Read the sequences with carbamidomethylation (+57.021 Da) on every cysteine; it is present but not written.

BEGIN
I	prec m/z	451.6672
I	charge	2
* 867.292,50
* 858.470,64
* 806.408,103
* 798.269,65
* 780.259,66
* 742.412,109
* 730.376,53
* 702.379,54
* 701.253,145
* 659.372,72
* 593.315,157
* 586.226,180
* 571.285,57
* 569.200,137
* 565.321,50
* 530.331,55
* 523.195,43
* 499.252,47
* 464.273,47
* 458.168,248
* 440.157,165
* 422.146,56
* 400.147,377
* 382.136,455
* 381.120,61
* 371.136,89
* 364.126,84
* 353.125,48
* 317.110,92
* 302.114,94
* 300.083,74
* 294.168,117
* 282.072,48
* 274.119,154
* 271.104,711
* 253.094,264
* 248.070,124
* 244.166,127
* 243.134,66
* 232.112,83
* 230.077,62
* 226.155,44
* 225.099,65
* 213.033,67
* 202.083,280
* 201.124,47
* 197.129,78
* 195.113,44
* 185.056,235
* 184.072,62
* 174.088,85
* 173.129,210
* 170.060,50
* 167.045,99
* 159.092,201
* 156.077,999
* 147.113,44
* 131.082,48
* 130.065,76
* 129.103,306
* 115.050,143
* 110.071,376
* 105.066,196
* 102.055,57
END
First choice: SNDWEDH - 0.99
Monoisotopic mass: 901.3202 Da; Error: -0.4 ppm; Share of listed intensity explained: 55%; Bonds covered: 5 of 6; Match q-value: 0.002; Stretches of unproven order: S1-N2
Peak assignments: y1 at 156.077, y2 at 271.104, y3-H2O at 382.136, y3 at 400.147, imm. H at 110.071, b2 at 202.083, y2-H2O at 253.094, b2-NH3 at 185.056, imm. W at 159.092, y4 at 586.226, int. DW-CO at 274.119, y5 at 701.253, int. DW at 302.114, b3 at 317.110, a2 at 174.088, b3-NH3 at 300.083, y6-NH3 at 798.269, b2-H2O at 184.072, int. ND at 230.077, imm. E at 102.055

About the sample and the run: organism=Caenorhabditis elegans. Sample conditions: strain: syp-4::ha(ie29); gfp::cosa-1(meIs8); genotype: HA-tagged SYP-4, GFP-tagged COSA-1; material: meiotic nuclei from germline; time: young adult (48 hours after L1); medium: peptone-enriched nematode growth medium with E. coli OP50; treatment: bait: anti-HA antibody (SYP-4::HA); extract: anti-HA immunoprecipitation, in-gel digestion. Digested with chymotrypsin.